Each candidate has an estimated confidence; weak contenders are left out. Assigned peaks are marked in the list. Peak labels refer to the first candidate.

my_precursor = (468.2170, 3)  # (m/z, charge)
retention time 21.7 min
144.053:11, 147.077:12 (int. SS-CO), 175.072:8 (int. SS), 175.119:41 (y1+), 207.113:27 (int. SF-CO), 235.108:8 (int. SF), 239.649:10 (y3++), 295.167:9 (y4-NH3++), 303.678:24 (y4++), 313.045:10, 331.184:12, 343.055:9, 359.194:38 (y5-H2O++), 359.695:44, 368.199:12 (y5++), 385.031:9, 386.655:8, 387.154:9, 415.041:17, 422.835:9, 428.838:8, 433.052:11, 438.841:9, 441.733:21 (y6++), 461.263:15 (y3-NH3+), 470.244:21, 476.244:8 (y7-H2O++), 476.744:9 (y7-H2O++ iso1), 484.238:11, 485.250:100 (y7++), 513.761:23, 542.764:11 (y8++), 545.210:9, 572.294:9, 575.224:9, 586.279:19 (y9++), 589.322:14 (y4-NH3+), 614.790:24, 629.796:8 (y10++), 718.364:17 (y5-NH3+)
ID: [+57.0215]-SSSDSFEQFRR (favoured, 75%) or something else (outside chance, 25%)
Precursor neutral mass: 1401.629 Da

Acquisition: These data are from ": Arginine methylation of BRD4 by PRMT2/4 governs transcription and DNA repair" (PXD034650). Sample organism: Homo sapiens. Sample details: strain: HEK293T; material: Myc-BRD4 immunoprecipitate gel band; genotype: overexpression of Myc-BRD4. Digestion was done with trypsin. Mass spectrometer: Orbitrap Fusion Lumos. Fragmentation method: HCD.